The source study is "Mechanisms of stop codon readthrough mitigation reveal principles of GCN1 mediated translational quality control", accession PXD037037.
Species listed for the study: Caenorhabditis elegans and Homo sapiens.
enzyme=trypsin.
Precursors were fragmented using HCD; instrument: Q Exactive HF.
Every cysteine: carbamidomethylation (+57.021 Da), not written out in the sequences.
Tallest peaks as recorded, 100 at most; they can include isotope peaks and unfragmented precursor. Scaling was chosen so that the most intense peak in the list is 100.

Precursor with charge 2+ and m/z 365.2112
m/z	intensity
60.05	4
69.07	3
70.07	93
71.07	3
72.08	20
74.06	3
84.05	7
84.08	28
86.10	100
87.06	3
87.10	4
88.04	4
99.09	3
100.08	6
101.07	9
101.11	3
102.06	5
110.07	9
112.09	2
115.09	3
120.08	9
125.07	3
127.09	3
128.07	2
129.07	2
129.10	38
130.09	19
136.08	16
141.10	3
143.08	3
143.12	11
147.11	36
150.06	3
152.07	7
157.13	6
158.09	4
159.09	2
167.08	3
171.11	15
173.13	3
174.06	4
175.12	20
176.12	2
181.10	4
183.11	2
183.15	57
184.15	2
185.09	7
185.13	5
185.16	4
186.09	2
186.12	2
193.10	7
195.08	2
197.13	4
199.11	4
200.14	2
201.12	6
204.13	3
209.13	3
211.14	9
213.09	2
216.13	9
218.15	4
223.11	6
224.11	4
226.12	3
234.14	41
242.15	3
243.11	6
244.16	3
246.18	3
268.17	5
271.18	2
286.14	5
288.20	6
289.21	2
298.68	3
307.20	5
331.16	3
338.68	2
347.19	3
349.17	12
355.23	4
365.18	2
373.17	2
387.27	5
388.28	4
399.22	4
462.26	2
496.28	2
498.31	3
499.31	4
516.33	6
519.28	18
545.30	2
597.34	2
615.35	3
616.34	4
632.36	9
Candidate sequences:
1. PIGIDSK [99%]
Modifications: none
Theoretical neutral mass: 728.4069 Da
Precursor error: +1.4 ppm
Protein match: Protein espinas (lim-9, A0A0K3AQM0)
Protein's organism: Caenorhabditis elegans
Residues whose order the peaks leave open: none
Annotated peaks:
86.10 immonium L/I
70.07 immonium P
183.15 a2
234.14 y2
129.10 y1-H2O
147.11 y1
84.08 immonium K-NH3
130.09 y1-NH3
519.28 y5
171.11 internal-IG
349.17 y3
143.12 internal-IG-CO
216.13 y2-H2O
632.36 y6
211.14 b2
268.17 b3
286.14 internal-GID
87.10 immonium L/I+i
399.22 internal-IGID
88.04 immonium D
60.05 immonium S
101.11 immonium K
71.07 immonium P+i
331.16 y3-H2O
184.15 a2+i
373.17 internal-GIDS
496.28 b5
462.26 y4